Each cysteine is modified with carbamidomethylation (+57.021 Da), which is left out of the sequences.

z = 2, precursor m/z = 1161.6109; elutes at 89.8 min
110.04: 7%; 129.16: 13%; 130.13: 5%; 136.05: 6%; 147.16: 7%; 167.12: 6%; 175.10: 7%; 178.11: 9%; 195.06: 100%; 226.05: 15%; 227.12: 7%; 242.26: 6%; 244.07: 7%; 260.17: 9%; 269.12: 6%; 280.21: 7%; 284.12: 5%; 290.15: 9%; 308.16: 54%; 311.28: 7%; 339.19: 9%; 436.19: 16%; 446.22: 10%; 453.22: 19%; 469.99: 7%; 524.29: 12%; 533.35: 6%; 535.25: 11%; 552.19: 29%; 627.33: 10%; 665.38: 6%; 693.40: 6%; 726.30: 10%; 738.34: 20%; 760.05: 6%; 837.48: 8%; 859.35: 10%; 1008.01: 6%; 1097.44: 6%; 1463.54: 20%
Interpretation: GHIPGALNVPWTELVYEGELK
Posterior probability: 99%
Modified residues: none; Formula: C108H164N26O31; Precursor mass error: +0.7 ppm; Bond coverage: 9 of 20; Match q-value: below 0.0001; Observed mass: 2321.207 Da; Residues the ladder does not order: G1-H2, P4-A6, L7-V9, P10-L14, Y16-E17, G18-E19
Explained peaks:
110.04: 7% (immonium H); 129.16: 13% (y1-H2O); 130.13: 5% (?); 136.05: 6% (immonium Y); 147.16: 7% (y1); 167.12: 6% (a2); 175.10: 7% (?); 178.11: 9% (?); 195.06: 100% (b2); 226.05: 15% (?); 227.12: 7% (?); 242.26: 6% (y2-H2O); 244.07: 7% (?); 260.17: 9% (y2); 269.12: 6% (?); 280.21: 7% (a3); 284.12: 5% (?); 290.15: 9% (b3-H2O); 308.16: 54% (b3); 311.28: 7% (?); 339.19: 9% (?); 436.19: 16% (?); 446.22: 10% (y4); 453.22: 19% (?); 469.99: 7% (?); 524.29: 12% (?); 533.35: 6% (b6); 535.25: 11% (?); 552.19: 29% (?); 627.33: 10% (?); 665.38: 6% (?); 693.40: 6% (?); 726.30: 10% (?); 738.34: 20% (y6); 760.05: 6% (?); 837.48: 8% (y7); 859.35: 10% (b9); 1008.01: 6% (y18(2+)); 1097.44: 6% (?); 1463.54: 20% (y12)

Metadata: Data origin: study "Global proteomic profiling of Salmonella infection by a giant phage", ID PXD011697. The origin of the sample is Salmonella phage SPN3US. Conditions of this sample: material: cells; medium: M9CA medium with glucose. Digestion enzyme: trypsin. The mass spectrometer was Orbitrap Fusion Lumos. The fragment scans are low resolution (about ±0.5 m/z).